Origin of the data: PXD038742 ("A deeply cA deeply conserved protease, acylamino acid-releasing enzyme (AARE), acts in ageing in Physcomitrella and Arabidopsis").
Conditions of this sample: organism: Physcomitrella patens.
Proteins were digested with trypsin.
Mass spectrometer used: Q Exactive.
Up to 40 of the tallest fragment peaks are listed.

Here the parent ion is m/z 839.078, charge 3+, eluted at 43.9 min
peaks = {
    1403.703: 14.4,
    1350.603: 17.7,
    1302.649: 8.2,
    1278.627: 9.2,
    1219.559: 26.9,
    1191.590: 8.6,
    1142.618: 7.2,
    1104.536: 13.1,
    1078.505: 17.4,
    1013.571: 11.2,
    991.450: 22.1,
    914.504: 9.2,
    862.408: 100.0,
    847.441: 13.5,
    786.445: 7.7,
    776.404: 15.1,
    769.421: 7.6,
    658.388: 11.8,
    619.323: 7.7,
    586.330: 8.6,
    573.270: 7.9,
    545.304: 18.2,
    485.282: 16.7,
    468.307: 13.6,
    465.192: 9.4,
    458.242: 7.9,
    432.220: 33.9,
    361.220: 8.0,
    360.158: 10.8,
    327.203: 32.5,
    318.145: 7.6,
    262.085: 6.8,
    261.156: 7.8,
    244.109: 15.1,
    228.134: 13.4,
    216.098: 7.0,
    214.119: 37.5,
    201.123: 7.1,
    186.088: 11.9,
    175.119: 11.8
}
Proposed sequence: GQNTAGQEINVTC(cam)EVQQLLGNNK
How sure: 0.99
Modifications: carbamidomethylation on C13; Intensity explained: 29%; Observed mass: 2514.212 Da; Order not fixed by the main ion series: G1-Q2, N3-V11, G20-N21, N22-K23
Annotation:
261.156,y2
432.220,y4
545.304,y5
658.388,y6
786.445,y7
914.504,y8
1013.571,y9
1142.618,y10
1302.649,y11
1403.703,y12
186.088,b2
769.421,y7-NH3
327.203,internal INV